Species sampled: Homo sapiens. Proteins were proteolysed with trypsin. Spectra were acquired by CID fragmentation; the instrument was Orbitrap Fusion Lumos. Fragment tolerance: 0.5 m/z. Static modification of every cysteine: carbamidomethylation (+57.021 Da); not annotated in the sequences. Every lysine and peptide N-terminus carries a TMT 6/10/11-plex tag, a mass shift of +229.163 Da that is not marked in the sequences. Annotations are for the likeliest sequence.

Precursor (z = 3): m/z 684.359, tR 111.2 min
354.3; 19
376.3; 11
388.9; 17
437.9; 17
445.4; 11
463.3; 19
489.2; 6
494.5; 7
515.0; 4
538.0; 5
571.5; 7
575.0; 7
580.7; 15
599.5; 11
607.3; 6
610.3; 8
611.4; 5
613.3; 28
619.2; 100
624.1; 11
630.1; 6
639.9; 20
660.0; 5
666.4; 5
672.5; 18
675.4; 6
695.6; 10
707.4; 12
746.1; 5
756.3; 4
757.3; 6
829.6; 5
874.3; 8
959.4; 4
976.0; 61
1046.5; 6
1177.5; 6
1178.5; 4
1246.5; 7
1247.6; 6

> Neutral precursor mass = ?
Neutral mass: 2050.055 Da; formula: (m/z − 1.00728) × 3.

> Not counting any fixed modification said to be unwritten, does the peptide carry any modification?
Modified: yes (phosphorylation on S5 and phosphorylation on S10).

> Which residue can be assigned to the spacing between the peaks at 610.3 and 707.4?
A residue mass of 97.1, that of proline (P), matches the observed gap of 97.1.

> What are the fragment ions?
354.3: y4 2+, 376.3: y1, 388.9: y5-H3PO4 2+, 437.9: y5 2+, 445.4: y6-H3PO4 2+, 463.3: y2, 494.5: y6 2+, 538.0: y7 2+, 610.3: y3, 624.1: b10-H3PO4 2+, 630.1: y9 2+, 672.5: b11-H3PO4 2+, 695.6: b5-H3PO4, 707.4: y4, 746.1: b12-H3PO4 2+, 829.6: b13-H2O 2+, 874.3: y5, 1046.5: b8-H2O, 1177.5: b9, 1178.5: b9 isotope

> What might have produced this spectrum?
LLLGS[Phospho]PSSLS[Phospho]PFSK [highly likely]